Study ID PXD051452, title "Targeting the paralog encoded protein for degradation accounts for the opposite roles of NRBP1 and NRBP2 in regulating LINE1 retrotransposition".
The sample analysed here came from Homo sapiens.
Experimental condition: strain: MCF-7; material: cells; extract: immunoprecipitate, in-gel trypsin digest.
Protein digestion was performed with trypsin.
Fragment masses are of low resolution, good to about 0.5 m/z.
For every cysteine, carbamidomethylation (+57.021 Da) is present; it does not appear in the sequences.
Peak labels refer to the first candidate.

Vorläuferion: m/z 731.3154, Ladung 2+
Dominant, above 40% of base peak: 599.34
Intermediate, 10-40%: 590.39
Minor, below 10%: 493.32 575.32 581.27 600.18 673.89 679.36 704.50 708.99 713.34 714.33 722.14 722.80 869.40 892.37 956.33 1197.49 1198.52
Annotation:
* 493.32 = y5
* 575.32 = b6-H2O
* 590.39 = y12-H2O²⁺
* 599.34 = y12²⁺
* 722.14 = precursor-H2O²⁺
* 1197.49 = y12
* 1198.52 = y12+i
Ranked matches:
1) YTPGSSW[+3.9949]GESSSGR | 0.40
Measured neutral mass: 1460.616 Da